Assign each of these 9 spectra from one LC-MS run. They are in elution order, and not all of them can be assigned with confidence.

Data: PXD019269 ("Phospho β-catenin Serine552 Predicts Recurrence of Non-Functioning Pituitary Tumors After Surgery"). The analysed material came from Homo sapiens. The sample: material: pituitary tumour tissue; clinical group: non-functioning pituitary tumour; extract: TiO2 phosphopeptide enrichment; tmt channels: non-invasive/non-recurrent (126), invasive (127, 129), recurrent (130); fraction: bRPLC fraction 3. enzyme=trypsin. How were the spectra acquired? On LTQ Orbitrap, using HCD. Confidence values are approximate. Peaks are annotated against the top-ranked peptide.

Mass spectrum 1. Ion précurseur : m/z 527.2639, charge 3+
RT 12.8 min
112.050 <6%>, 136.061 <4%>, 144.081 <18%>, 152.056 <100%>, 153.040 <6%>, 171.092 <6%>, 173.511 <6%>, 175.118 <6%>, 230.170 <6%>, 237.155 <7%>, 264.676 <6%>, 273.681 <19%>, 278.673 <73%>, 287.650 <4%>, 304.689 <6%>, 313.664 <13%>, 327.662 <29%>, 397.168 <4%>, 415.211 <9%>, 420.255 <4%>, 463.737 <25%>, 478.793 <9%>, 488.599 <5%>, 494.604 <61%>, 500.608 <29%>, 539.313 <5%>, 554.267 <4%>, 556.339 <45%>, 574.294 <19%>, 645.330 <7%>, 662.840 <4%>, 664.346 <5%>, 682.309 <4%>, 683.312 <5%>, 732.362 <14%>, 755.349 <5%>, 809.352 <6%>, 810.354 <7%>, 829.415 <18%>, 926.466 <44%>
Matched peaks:
175.118,y1
230.170,intact tag
237.155,b2^2
278.673,b3-H3PO4^2
287.650,y5^2
327.662,b3^2
415.211,y8^2
463.737,y9^2
494.604,precursor-H3PO4^3
556.339,b3-H3PO4
574.294,y5
645.330,y6
732.362,y7
829.415,y8
926.466,y9
Potential peptides:
- (+229.16)-SRT(+79.97)PPSAPSQSR | moderate
- (+229.16)-S(+79.97)RTPPSAPSQSR | very low
Localization is not certain.
Protein match: Serine/arginine repetitive matrix protein 2 (SRRM2, Q9UQ35)

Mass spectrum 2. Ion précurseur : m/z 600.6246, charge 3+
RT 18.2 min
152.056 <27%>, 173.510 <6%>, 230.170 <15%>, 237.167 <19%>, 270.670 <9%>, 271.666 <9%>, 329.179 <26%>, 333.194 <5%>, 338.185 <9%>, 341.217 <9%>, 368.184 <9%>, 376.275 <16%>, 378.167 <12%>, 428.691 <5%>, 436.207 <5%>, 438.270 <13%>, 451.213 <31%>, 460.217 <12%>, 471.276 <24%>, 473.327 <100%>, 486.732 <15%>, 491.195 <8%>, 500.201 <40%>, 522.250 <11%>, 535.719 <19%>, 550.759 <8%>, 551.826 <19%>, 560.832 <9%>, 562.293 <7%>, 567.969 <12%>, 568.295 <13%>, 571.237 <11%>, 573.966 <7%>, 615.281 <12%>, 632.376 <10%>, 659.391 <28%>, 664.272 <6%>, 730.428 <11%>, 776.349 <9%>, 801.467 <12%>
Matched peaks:
230.170,intact tag
237.167,y2^2
271.666,b3-H3PO4^2
329.179,b4-H3PO4^2
376.275,y1
378.167,b4^2
451.213,b6-H3PO4^2
473.327,y2
486.732,b7-H3PO4^2
491.195,b6-H2O^2
500.201,b6^2
522.250,b8-H3PO4^2
535.719,b7^2
550.759,b9-H3PO4^2
567.969,precursor-H3PO4^3
571.237,b8^2
615.281,b10-H3PO4^2
659.391,y4
664.272,b10^2
730.428,y5
801.467,y6
Potential peptides:
- (+229.16)-RS(+79.97)SDEDAAGEPK(+229.16) | moderate
- (+229.16)-RSS(+79.97)DEDAAGEPK(+229.16) | very low
Localization is not certain.
Protein match: DNA-directed RNA polymerase III subunit RPC3 (POLR3C, Q9BUI4)

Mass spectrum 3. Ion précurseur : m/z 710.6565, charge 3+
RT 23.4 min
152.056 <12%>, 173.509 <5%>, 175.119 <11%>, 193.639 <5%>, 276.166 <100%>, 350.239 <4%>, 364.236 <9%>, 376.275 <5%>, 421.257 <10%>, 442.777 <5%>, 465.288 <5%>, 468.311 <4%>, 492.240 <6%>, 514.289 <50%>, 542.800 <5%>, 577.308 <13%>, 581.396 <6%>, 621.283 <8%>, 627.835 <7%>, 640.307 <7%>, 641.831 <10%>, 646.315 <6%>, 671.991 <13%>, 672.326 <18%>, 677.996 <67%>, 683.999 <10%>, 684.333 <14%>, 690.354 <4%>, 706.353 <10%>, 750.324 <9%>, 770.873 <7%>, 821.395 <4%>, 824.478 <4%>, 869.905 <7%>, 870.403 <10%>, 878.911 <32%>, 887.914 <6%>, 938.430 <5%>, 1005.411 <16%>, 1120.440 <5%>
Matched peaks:
175.119,y1
193.639,b1^2
276.166,y2
364.236,b4^2
421.257,b5^2
468.311,b2-NH3
492.240,y4
514.289,b7^2
542.800,b8^2
577.308,b9-H3PO4^2
581.396,b3-NH3
621.283,y5
641.831,b10-H3PO4^2
677.996,precursor-H3PO4^3
706.353,b11-H3PO4^2
750.324,y6
770.873,b12-H3PO4^2
821.395,b13-H3PO4^2
824.478,b5-NH3
878.911,b14-H3PO4^2
1005.411,y9-H3PO4
1120.440,y10-H3PO4
Potential peptides:
- (+229.16)-RVIENADGS(+79.97)EEETDTR | very high
Modifications: a TMT 6/10/11-plex tag on the N-terminus and phosphorylation on S9
Protein match: Myosin-11 (MYH11, P35749)

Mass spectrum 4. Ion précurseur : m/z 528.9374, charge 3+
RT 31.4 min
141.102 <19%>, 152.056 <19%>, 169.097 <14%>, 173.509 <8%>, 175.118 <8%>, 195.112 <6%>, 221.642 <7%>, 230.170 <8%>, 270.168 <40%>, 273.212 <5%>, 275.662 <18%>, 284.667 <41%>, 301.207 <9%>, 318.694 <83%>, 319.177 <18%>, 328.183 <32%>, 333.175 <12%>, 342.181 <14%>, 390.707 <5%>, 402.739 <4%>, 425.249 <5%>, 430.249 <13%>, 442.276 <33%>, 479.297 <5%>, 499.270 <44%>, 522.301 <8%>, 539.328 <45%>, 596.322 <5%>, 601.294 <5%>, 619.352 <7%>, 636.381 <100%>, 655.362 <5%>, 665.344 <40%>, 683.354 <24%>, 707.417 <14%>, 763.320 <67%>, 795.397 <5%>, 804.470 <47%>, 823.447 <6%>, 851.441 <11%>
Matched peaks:
141.102,PA-CO internal
169.097,PA internal
175.118,y1
195.112,PP internal
221.642,y4^2
230.170,intact tag
270.168,y5^2
273.212,a1
301.207,b1
318.694,y6^2
402.739,y8^2
425.249,y4-NH3
430.249,b2
442.276,y4
499.270,b3-H3PO4
522.301,y5-NH3
539.328,y5
596.322,b4-H3PO4
619.352,y6-NH3
636.381,y6
683.354,b5-H3PO4
707.417,y7
763.320,b5-H2O
804.470,y8
851.441,b7-H3PO4
Potential peptides:
- (+229.16)-AES(+79.97)PSPAPPPGLR | very high
Modifications: a TMT 6/10/11-plex tag on the N-terminus and phosphorylation on S3
Protein match: Spindlin interactor and repressor of chromatin-binding protein (SPINDOC, Q9BUA3)

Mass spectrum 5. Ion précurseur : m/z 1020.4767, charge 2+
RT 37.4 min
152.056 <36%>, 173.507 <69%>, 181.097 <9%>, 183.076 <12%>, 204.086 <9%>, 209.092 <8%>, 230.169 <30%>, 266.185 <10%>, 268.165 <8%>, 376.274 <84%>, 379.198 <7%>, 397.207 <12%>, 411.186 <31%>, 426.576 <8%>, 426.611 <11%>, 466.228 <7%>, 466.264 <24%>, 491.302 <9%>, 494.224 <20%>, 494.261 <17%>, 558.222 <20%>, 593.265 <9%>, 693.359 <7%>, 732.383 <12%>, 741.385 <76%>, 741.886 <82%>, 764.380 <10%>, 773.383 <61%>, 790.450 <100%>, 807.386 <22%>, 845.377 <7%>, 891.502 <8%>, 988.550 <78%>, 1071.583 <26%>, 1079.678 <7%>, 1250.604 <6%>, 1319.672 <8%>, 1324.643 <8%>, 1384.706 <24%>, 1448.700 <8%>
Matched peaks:
183.076,b2-H2O
230.169,intact tag
376.274,y1
397.207,b4-H3PO4
411.186,PPTD internal
491.302,y2
494.261,b5-H3PO4
558.222,PPTDM(+15.99) internal
741.385,y12-CH4SO^2
741.886,y12-CH4SO^2+i
764.380,y12-H2O^2
773.383,y12^2
790.450,y5
807.386,b8-H3PO4
891.502,y6
988.550,y7
1071.583,y8-CH4SO
1250.604,y9
1384.706,y11-CH4SO
1448.700,y11
Potential peptides:
- (+42.01)-SALT(+79.97)PPTDM(+15.99)PTPTTDK(+229.16) | moderate
- (+42.01)-S(+79.97)ALTPPTDM(+15.99)PTPTTDK(+229.16) | very low
Localization is not certain.
Protein match: Protein RUFY3 (RUFY3, Q7L099)

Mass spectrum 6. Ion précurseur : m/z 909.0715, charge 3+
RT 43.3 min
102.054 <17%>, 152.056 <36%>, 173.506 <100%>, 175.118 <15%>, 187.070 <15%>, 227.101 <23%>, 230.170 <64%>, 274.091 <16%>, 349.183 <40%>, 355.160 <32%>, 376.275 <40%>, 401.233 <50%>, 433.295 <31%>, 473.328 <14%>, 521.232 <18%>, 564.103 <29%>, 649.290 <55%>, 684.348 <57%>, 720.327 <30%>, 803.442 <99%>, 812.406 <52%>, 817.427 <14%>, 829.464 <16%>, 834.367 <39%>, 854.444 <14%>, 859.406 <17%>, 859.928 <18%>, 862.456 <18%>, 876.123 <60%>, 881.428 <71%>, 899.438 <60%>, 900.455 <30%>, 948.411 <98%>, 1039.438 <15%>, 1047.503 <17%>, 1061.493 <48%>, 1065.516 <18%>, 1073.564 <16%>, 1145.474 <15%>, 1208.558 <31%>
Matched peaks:
102.054,imm(E)
175.118,y1
187.070,GE internal
227.101,PE internal
230.170,intact tag
349.183,y3
355.160,PEQ internal
401.233,b2
521.232,y5
649.290,y7
684.348,b5
720.327,y8
812.406,b6
834.367,y9
881.428,b7-H2O
899.438,b7
948.411,y10
1061.493,y11
1065.516,b9-H3PO4
1145.474,b9-H2O
1208.558,y12
Potential peptides:
- (+229.16)-GNPGEQSPS(+79.97)PEQFINNAGAGDSSR | high
- (+229.16)-GNPGEQS(+79.97)PSPEQFINNAGAGDSSR | very low
Localization is not certain.
Modifications: a TMT 6/10/11-plex tag on the N-terminus and phosphorylation on S9
Protein match: Centrosomal protein of 41 kDa (CEP41, Q9BYV8)

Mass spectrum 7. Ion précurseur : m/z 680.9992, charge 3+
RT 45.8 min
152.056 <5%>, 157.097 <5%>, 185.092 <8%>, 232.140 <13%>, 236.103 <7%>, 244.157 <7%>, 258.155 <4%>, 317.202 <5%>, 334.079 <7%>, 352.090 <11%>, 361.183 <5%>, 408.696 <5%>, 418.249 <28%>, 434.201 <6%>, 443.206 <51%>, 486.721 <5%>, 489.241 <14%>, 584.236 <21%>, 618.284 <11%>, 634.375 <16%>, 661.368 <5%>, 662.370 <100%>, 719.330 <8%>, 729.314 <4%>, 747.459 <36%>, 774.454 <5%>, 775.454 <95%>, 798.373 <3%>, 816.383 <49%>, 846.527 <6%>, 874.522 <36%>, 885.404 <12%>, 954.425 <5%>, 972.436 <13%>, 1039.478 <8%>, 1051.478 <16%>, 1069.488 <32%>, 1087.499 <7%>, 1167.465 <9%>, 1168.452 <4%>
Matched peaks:
157.097,PS-CO internal
185.092,PS internal
232.140,y2
317.202,b1
334.079,PSS(+79.97)-H2O internal
352.090,PSS(+79.97) internal
361.183,y3
408.696,y7^2
418.249,b2
443.206,y8-H3PO4^2
486.721,y9-H3PO4^2
489.241,y4
584.236,y10^2
618.284,y5
634.375,a4
662.370,b4
719.330,y6
747.459,a5
775.454,b5
798.373,y7-H2O
816.383,y7
846.527,a6
874.522,b6
885.404,y8-H3PO4
972.436,y9-H3PO4
1069.488,y10-H3PO4
1167.465,y10
Potential peptides:
- (+229.16)-STPFIVPSS(+79.97)PTEQEGR | very high
Modifications: a TMT 6/10/11-plex tag on the N-terminus and phosphorylation on S9
Protein match: TP53-binding protein 1 (TP53BP1, Q12888)

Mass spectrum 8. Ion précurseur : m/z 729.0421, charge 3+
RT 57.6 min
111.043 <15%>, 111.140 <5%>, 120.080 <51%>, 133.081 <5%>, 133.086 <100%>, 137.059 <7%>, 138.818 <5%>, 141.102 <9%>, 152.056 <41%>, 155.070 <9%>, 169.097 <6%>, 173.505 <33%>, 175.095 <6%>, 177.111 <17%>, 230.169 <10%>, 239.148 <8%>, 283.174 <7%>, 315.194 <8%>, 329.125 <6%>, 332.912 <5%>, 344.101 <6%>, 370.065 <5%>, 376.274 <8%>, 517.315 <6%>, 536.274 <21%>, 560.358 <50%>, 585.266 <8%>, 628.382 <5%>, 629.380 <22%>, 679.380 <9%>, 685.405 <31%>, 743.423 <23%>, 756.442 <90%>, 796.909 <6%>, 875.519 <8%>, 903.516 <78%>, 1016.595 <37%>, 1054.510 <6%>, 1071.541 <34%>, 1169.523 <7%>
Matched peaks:
120.080,imm(F)
141.102,PA-CO internal
169.097,PA internal
230.169,intact tag
315.194,y4-H3PO4^2
329.125,PAC(+57.02) internal
376.274,y1
517.315,b3
536.274,y8-H3PO4^2
560.358,y3
585.266,y8^2
629.380,y4-H3PO4
685.405,b5
743.423,y5-H3PO4
756.442,b6
875.519,a7
903.516,b7
1016.595,b8
1071.541,y8-H3PO4
1169.523,y8
Potential peptides:
- (+229.16)-LSSPAAFLPAC(+57.02)NS(+79.97)PSK(+229.16) | very high
Modifications: a TMT 6/10/11-plex tag on the N-terminus, carbamidomethylation on C11, phosphorylation on S13 and a TMT 6/10/11-plex tag on K16
Protein match: C2 domain-containing protein 5 (C2CD5, Q86YS7)

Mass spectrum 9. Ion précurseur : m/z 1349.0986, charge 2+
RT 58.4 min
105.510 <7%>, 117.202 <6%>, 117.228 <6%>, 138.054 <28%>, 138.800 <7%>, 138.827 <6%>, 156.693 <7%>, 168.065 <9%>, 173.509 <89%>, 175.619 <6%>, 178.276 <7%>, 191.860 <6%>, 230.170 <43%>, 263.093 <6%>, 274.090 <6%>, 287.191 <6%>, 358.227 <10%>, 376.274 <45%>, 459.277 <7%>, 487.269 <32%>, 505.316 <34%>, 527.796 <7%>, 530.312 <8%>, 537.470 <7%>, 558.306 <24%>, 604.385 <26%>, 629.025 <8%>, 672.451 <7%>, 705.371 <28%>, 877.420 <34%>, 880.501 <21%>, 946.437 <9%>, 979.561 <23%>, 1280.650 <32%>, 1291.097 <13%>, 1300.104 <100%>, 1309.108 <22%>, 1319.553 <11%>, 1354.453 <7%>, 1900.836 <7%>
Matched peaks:
230.170,intact tag
287.191,b1
358.227,b2
376.274,y1
459.277,a3
487.269,b3
505.316,y2
530.312,a4
558.306,b4
604.385,y3
705.371,b5
877.420,b7
880.501,y5
946.437,b8-H3PO4
979.561,y6
1280.650,y9
1300.104,precursor-H3PO4^2
1319.553,b11-H3PO4
Potential peptides:
- (+229.16)-GAEAFGDS(+79.97)EEDGEDVFEVEK(+229.16) | very high
Modifications: a TMT 6/10/11-plex tag on the N-terminus, phosphorylation on S8 and a TMT 6/10/11-plex tag on K20
Protein match: M-phase phosphoprotein 8 (MPHOSPH8, Q99549)